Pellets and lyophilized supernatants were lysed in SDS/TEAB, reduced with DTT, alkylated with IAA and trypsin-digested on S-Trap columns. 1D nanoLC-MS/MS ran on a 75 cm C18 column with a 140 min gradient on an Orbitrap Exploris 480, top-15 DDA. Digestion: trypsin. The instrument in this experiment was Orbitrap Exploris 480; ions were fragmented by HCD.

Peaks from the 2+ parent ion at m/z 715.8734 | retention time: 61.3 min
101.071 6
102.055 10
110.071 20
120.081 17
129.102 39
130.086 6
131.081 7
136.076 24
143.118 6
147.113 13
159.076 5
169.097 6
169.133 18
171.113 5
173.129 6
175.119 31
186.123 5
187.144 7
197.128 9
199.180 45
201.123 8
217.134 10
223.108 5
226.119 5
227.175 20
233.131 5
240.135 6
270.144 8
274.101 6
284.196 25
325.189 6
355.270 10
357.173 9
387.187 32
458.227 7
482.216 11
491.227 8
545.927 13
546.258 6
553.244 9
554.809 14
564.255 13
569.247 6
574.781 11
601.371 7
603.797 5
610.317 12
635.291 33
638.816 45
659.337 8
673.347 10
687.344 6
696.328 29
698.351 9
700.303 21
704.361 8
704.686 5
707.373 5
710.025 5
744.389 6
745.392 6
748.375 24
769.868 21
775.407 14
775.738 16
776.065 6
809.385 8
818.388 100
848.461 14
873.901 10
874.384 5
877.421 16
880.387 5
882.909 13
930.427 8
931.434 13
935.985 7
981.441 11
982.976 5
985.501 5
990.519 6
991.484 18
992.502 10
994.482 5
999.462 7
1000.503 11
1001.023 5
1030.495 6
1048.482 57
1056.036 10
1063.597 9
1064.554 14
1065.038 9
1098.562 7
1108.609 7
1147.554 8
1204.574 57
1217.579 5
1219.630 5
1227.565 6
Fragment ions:
175.119: y1
564.255: y5
635.291: y6
748.375: y7
877.421: y8
1048.482: y10
1147.554: y11
1204.574: y12
659.337: y13++
227.175: b2
284.196: b3
199.180: a2
102.055: Imm-E
What it could be:
1) IIGVGNEIASC[+57.0215]AAR [very strong]
Modifications: carbamidomethylation on C11; Mass error: -1.7 ppm; Intensity explained: 26%; Cleavages seen: 9 of 13; Observed mass: 1429.732 Da; Order not fixed by the main ion series: G5-N6, S10-A13